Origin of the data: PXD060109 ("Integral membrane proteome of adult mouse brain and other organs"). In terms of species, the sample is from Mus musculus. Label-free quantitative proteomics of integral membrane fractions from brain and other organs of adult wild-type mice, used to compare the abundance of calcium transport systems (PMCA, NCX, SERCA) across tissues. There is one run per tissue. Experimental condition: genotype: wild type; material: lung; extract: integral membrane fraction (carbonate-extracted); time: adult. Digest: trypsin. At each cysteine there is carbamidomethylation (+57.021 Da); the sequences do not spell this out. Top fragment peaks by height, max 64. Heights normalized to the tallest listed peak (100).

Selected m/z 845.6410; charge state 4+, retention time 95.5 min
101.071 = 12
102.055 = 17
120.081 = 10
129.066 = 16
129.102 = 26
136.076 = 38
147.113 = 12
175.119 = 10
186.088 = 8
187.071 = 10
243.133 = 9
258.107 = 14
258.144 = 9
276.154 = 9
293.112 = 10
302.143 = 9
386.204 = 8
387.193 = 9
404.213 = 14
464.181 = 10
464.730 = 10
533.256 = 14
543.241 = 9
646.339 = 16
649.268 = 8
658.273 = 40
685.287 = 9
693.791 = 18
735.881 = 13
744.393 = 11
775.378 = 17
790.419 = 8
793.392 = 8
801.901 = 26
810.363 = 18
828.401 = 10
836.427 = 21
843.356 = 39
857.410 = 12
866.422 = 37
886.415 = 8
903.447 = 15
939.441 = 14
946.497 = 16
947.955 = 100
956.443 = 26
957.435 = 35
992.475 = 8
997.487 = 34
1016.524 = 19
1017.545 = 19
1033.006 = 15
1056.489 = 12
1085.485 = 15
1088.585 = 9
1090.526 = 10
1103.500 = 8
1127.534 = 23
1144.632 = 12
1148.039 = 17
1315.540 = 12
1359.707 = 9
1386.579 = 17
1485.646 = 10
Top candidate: AGEEDRGQLEDDAVYEDQSQKLQELEQEK
Estimated confidence: 0.99
Elemental formula: C139H219N39O59; Precursor mass error: +0.4 ppm; Explained intensity: 79%; Cleavages seen: 24 of 28; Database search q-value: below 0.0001; Observed mass: 3378.535 Da; Residues whose order the peaks leave open: E4-R6, G7-Q8, S19-Q20
Ions assigned:
101.071 = 12 "a2"
102.055 = 17 "immonium E"
120.081 = 10 "?"
129.066 = 16 "b2"
129.102 = 26 "y1-H2O"
136.076 = 38 "immonium Y"
147.113 = 12 "y1"
175.119 = 10 "?"
186.088 = 8 "GQ internal"
187.071 = 10 "GE internal"
243.133 = 9 "LE internal"
258.107 = 14 "b3"
258.144 = 9 "y2-H2O"
276.154 = 9 "y2"
293.112 = 10 "YE internal"
302.143 = 9 "?"
386.204 = 8 "y3-H2O"
387.193 = 9 "y3-NH3"
404.213 = 14 "y3"
464.181 = 10 "?"
464.730 = 10 "?"
533.256 = 14 "y4"
543.241 = 9 "b10++"
646.339 = 16 "y5"
649.268 = 8 "b12-H2O++"
658.273 = 40 "b6"
685.287 = 9 "b13-NH3++"
693.791 = 18 "b13++"
735.881 = 13 "y12-NH3++"
744.393 = 11 "y12++"
775.378 = 17 "y6"
790.419 = 8 "?"
793.392 = 8 "y13-NH3++"
801.901 = 26 "y13++"
810.363 = 18 "?"
828.401 = 10 "?"
836.427 = 21 "?"
843.356 = 39 "b8"
857.410 = 12 "y14-H2O++"
866.422 = 37 "y14++"
886.415 = 8 "y7-NH3"
903.447 = 15 "y7"
939.441 = 14 "y15-NH3++"
946.497 = 16 "?"
947.955 = 100 "y15++"
956.443 = 26 "b9"
957.435 = 35 "?"
992.475 = 8 "?"
997.487 = 34 "y16++"
1016.524 = 19 "y8"
1017.545 = 19 "?"
1033.006 = 15 "y17++"
1056.489 = 12 "?"
1085.485 = 15 "b10"
1088.585 = 9 "?"
1090.526 = 10 "y18++"
1103.500 = 8 "y28+++"
1127.534 = 23 "?"
1144.632 = 12 "y9"
1148.039 = 17 "y19++"
1315.540 = 12 "b12"
1359.707 = 9 "y11"
1386.579 = 17 "b13"
1485.646 = 10 "b14"